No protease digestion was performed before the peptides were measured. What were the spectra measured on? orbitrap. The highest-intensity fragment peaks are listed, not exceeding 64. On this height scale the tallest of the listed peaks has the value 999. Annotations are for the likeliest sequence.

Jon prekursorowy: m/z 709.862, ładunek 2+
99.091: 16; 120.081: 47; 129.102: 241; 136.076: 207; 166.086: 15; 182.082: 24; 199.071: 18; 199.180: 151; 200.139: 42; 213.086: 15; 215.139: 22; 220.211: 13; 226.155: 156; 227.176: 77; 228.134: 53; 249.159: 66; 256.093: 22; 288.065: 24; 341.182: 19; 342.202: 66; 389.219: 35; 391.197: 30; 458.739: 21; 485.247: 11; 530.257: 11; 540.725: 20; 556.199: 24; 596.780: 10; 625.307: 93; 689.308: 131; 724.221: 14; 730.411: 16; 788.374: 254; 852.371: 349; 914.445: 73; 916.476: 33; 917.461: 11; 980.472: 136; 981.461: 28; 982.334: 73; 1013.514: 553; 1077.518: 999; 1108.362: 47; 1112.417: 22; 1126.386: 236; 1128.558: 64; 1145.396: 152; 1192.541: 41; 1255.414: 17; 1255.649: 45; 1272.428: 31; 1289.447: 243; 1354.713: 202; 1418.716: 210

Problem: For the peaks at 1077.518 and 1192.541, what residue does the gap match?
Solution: The spacing of 115.023 matches aspartate (D), whose residue mass is 115.027.

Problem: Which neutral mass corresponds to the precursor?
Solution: 1417.709 Da, found by subtracting 1.00728 from the m/z and multiplying the difference by 2.

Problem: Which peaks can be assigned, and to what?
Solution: 120.081 Imm-F; 136.076 Imm-Y; 182.082 y1; 199.180 a2; 213.086 internal DP; 226.155 internal PK; 227.176 b2; 341.182 internal DPK; 342.202 b3; 389.219 internal PKY; 458.739 b8-18^2; 485.247 y3; 596.780 y9^2; 625.307 y5-64; 689.308 y5; 730.411 b6; 788.374 y6-64; 852.371 y6; 916.476 b8-18; 917.461 b8-17; 980.472 y7; 1013.514 y8-64; 1077.518 y8; 1192.541 y9; 1418.716 p

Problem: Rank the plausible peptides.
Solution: LLDPKYGM[Oxidation]FRY
Assignment confidence: 0.99
Alternative assignments: none found

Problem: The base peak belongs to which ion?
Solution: The ion observed at m/z 1077.518 is y8. It represents the last 8 residues (PKYGMFRY), charge 1+.

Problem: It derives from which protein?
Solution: Probable E3 ubiquitin-protein ligase HERC4 (HERC4, Q5GLZ8), residues 765 to 775.